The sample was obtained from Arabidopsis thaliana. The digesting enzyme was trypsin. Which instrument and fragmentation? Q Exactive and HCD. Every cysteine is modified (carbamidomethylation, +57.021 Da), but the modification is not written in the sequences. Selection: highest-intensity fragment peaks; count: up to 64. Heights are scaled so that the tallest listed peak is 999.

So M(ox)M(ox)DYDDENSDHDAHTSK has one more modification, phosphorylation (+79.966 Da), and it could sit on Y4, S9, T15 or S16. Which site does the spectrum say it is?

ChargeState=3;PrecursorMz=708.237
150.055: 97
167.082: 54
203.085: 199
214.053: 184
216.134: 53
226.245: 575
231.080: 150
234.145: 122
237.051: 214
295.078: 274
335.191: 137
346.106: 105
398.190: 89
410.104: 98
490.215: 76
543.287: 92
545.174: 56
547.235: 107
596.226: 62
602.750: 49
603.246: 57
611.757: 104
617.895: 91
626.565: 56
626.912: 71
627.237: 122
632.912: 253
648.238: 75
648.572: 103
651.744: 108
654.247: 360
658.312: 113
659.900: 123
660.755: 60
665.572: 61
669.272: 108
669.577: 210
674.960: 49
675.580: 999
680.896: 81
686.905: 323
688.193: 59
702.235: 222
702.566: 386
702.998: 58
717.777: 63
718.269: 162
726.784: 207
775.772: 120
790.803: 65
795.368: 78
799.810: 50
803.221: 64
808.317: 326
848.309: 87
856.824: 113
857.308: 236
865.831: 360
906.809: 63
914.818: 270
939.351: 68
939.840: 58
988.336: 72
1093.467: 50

It is S9, and not Y4, that fits y10++ at 596.226, y13++ at 775.772 and b6 at 803.221. Placement on S9 fits y3 at 335.191, y5 at 543.287 and y6 at 658.312; placement on T15 does not. y2 at 234.145, y3 at 335.191 and y6 at 658.312 will fit S9 but will not fit S16. Site assignment: S9 (M(ox)M(ox)DYDDENS(ph)DHDAHTSK).

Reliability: very strong, 99%
Peak assignments: 216.134: y2-H2O | 231.080: b2-CH4SO | 234.145: y2 | 295.078: b2 | 335.191: y3 | 346.106: b3-CH4SO | 398.190: y7++ | 410.104: b3 | 490.215: y9-H3PO4++ | 543.287: y5 | 547.235: y10-H3PO4++ | 596.226: y10++ | 611.757: y11-H3PO4++ | 651.744: y11-H2O++ | 658.312: y6 | 669.272: y12-H3PO4++ | 675.580: prec-H3PO4+++ | 686.905: prec-CH4SO+++ | 688.193: b5 | 702.235: prec-H2O+++ | 702.566: prec-NH3+++ | 726.784: y13-H3PO4++ | 775.772: y13++ | 795.368: y7 | 803.221: b6 | 808.317: y14-H3PO4++ | 857.308: y14++ | 865.831: y15-H3PO4++ | 914.818: y15++ | 939.351: y16-H3PO4++ | 988.336: y16++ | 1093.467: y10-H3PO4